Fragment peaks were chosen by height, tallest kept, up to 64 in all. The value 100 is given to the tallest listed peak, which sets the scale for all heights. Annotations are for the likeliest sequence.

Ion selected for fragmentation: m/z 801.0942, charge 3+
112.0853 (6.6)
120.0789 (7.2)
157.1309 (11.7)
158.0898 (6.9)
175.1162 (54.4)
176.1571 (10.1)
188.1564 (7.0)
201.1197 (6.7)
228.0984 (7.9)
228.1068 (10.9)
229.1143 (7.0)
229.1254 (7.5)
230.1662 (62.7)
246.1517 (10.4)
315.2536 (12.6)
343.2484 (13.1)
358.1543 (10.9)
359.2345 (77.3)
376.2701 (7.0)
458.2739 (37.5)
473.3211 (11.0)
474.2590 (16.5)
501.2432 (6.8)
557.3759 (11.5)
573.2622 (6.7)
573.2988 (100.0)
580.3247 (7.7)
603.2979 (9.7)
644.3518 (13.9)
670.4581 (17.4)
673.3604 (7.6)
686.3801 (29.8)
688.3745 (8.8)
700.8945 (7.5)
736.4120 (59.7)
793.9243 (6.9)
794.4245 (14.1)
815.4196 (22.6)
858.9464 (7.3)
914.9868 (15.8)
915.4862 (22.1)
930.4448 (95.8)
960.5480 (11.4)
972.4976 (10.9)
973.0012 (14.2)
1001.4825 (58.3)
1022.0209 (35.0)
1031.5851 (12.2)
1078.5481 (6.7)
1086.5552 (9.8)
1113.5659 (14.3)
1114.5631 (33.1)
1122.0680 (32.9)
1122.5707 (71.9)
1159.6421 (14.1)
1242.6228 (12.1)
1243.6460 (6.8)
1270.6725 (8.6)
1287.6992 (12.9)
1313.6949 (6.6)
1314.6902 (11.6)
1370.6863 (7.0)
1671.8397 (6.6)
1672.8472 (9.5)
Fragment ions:
ion	m/z
imm R-NH3	112.0853
y1-NH3	158.0898
y1	175.1162
int(DL-CO)	201.1197
int(DL)	229.1143
y2-NH3	229.1254
cleaved tag	230.1662
y2	246.1517
a1	315.2536
b1	343.2484
int(DLE)	358.1543
y3	359.2345
b2	458.2739
y4	474.2590
b3	573.2988
y8++	580.3247
y5	603.2979
y9++	644.3518
int(AK[TMT6plex]ED)	673.3604
b4	686.3801
y10++	700.8945
y11++	736.4120
y12++	793.9243
b5	815.4196
y14++	914.9868
y14++ 13C	915.4862
b6	930.4448
y6	960.5480
y15++	972.4976
y15++ 13C	973.0012
b7	1001.4825
b14++	1022.0209
y7	1031.5851
b8	1114.5631
y8	1159.6421
b9	1242.6228
y9-NH3	1270.6725
y9	1287.6992
b10	1370.6863
Likeliest peptide: [TMT6plex]-LN[Deamidated]DLEDALQQAK[TMT6plex]EDLAR (prob. 99%)
Modifications: a TMT 6/10/11-plex tag on the N-terminus, deamidation on N2 and a TMT 6/10/11-plex tag on K12 | Formula: C97[13C]8H175N25[15N]2O36 | Calculated monoisotopic mass: 2400.2902 Da | Precursor mass error: -12.3 ppm | Explained intensity: 75% | Bonds covered: 16 of 16 | Protein: Keratin, type II cytoskeletal 1 (KRT1, P04264) | Species: Homo sapiens | Neutral mass: 2400.261 Da | Order not fixed by the main ion series: none

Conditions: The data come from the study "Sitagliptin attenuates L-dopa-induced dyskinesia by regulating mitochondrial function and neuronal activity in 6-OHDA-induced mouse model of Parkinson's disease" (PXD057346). The origin of the sample is Mus musculus. Sample details: run type: fraction series; material: striatum; mixed conditions: vehicle + L-dopa and sitagliptin + L-dopa; fraction: fraction 01. Peptides were generated by digestion with trypsin. For these measurements the instrument was Orbitrap Exploris 240 and fragmentation was done by HCD.